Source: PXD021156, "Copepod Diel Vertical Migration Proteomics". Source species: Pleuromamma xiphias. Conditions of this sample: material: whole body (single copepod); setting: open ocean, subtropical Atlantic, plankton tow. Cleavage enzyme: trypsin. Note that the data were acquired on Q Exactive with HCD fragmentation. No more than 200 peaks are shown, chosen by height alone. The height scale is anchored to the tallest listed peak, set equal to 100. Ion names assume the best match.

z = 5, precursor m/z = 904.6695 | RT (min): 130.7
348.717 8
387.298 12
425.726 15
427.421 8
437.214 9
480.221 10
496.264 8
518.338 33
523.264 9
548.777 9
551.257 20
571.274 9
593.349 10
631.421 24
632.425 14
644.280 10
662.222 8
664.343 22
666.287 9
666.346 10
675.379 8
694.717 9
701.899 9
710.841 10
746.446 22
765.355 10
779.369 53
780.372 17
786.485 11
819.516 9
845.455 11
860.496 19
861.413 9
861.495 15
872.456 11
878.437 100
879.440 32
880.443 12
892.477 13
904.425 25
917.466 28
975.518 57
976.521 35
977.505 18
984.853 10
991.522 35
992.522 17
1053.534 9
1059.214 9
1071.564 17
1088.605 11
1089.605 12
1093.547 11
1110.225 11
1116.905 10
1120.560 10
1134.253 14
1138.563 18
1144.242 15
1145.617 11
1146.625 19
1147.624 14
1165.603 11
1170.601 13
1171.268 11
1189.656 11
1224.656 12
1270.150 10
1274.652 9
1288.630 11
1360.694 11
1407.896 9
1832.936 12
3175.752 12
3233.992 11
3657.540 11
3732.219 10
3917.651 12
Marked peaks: no ion series assigned
Top candidate: unidentified